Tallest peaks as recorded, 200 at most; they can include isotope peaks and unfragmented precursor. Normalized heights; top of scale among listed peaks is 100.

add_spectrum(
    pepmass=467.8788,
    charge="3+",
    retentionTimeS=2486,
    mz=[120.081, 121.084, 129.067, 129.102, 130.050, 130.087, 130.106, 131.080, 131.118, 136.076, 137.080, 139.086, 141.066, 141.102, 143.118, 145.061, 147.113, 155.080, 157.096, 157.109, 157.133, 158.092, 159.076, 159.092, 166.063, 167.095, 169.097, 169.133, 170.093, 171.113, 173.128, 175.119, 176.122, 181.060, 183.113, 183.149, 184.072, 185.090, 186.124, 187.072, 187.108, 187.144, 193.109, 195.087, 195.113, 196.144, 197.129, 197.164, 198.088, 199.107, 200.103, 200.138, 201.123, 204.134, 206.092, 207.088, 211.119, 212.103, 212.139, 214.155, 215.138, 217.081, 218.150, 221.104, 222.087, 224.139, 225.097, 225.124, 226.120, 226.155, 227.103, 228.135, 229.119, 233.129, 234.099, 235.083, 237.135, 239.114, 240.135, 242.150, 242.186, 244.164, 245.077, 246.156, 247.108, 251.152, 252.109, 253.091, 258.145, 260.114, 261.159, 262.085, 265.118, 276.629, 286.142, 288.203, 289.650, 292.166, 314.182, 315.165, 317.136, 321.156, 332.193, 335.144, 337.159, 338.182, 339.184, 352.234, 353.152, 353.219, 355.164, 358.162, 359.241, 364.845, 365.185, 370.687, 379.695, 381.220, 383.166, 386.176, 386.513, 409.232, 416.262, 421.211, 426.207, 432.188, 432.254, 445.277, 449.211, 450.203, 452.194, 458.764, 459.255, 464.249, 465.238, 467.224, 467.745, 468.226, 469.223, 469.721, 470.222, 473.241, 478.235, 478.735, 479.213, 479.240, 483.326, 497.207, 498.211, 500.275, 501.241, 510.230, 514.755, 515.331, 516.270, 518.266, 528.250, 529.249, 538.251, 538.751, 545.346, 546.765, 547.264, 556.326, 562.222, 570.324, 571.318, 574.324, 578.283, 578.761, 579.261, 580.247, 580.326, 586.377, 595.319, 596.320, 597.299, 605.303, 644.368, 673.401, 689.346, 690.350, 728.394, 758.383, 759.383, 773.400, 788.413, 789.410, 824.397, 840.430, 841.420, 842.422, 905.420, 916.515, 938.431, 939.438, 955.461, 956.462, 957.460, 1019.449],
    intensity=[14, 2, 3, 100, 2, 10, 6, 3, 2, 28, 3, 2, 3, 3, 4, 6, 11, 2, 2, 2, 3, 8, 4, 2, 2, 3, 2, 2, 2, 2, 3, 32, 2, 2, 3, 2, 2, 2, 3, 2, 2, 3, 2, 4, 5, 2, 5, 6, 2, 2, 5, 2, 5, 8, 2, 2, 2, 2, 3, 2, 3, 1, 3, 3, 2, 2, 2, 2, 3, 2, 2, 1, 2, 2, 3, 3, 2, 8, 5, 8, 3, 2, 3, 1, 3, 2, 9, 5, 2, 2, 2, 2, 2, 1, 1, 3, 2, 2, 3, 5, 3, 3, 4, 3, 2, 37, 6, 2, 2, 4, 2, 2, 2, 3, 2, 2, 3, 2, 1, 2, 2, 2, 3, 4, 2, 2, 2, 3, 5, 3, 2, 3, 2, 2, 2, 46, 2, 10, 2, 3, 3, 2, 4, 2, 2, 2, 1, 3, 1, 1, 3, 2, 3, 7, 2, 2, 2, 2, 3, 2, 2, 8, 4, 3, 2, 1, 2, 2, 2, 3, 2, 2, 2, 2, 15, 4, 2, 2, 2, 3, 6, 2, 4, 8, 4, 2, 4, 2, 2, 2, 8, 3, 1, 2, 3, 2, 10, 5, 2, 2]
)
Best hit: SGTHNM[+15.9949]YKEYR - 99%
Chemical formula: C59H88N18O20S | Monoisotopic mass: 1400.6143 Da | Matched intensity: 28% | Backbone bonds with an ion: 8 of 10 | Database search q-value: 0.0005 | Precursor neutral mass: 1400.615 Da
Explained peaks: 175.119 y1; 338.182 y2; 595.319 y4; 758.383 y5; 379.695 y5^2+; 905.420 y6; 510.230 y7^2+; 578.761 y8^2+; 386.176 y8^3+; 145.061 b2; 383.166 b4; 497.207 b5; 157.109 y1-H2O; 158.092 y1-NH3; 321.156 y2-NH3; 449.211 y3-H2O; 289.650 y4-NH3^2+; 370.687 y5-H2O^2+; 841.420 y6-CH4SO; 955.461 y7-CH4SO; 478.235 y7-CH4SO^2+; 546.765 y8-CH4SO^2+; 580.247 b6-CH4SO; 136.076 Imm-Y; 137.080 Imm-Y 13C; 176.122 y1 13C; 339.184 y2 13C; 386.513 y8^3+ 13C; 478.735 y7-CH4SO^2+ 13C; 479.240 y7-CH4SO^2+ 13C2; 498.211 b5 13C; 547.264 y8-CH4SO^2+ 13C; 579.261 y8^2+ 13C; 596.320 y4 13C; 759.383 y5 13C; 842.422 y6-CH4SO 13C; 956.462 y7-CH4SO 13C; 957.460 y7-CH4SO 13C2

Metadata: The peptides come from proteins digested with trypsin. Instrument: Q Exactive, HCD.